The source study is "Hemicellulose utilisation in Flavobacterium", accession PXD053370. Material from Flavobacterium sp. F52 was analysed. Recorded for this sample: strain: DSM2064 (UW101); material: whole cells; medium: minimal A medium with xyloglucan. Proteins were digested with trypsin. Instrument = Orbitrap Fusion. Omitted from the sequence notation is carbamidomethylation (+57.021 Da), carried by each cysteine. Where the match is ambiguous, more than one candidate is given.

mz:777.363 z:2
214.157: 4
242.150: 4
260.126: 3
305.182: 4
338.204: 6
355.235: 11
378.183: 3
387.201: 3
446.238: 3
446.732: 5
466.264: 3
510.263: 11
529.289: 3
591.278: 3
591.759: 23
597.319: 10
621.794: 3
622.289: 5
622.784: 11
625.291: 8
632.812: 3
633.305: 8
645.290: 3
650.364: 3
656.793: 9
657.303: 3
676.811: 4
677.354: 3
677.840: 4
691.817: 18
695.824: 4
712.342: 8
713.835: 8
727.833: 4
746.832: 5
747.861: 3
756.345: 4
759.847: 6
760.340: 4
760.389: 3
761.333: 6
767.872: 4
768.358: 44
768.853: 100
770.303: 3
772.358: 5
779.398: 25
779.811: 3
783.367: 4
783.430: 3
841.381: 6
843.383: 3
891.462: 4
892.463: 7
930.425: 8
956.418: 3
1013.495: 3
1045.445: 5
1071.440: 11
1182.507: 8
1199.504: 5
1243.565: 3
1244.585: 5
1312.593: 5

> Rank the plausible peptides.
* QLLQDDEDMYKR, 99%

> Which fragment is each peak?
768.853 is precursor-NH3^2; 768.358 is precursor-H2O^2; 1071.440 is y(8); 355.235 is b(3); 597.319 is y(4); 656.793 is y(10)^2; 712.342 is y(5); 841.381 is y(6); 338.204 is b(3)-NH3; 1199.504 is y(9); 1312.593 is y(10); 242.150 is b(2); 214.157 is a(2); 956.418 is y(7); 466.264 is b(4)-NH3